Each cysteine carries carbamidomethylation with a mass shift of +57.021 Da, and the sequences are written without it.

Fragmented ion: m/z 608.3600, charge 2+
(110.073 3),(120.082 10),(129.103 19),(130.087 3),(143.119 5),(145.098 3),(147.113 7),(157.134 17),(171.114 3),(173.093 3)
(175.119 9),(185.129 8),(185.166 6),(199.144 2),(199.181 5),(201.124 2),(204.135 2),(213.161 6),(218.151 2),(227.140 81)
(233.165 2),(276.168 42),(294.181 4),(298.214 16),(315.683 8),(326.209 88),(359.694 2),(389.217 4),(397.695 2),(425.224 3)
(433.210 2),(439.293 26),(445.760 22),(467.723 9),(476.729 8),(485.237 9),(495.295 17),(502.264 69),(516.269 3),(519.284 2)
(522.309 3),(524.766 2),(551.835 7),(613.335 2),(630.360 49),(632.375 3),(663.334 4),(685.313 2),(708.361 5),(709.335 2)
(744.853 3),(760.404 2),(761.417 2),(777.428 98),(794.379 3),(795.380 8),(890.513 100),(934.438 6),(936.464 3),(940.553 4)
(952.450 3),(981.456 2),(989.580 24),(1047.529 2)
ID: [+42.0106]-ALVLFKPETR (confident, 99%)
PTMs: acetylation on the N-terminus | Calculated monoisotopic mass: 1214.7023 Da | Residues the ladder does not order: P7-E8
Marked peaks: 890.513 = y7 | 777.428 = y6 | 326.209 = b3 | 227.140 = b2 | 502.264 = y4 | 630.360 = y5 | 276.168 = y2 | 439.293 = b4 | 989.580 = y8 | 445.760 = y7++ | 495.295 = y8++ | 298.214 = a3 | 120.082 = F immonium | 485.237 = y4-NH3 | 175.119 = y1 | 315.683 = y5++ | 551.835 = y9++ | 185.166 = int. LV-CO | 213.161 = int. LV | 389.217 = y6++ | 940.553 = b8 | 760.404 = y6-NH3 | 199.144 = a2 | 613.335 = y5-NH3

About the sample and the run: The sample originates from Homo sapiens. The peptides result from digestion with trypsin. The peptide ions were fragmented by HCD.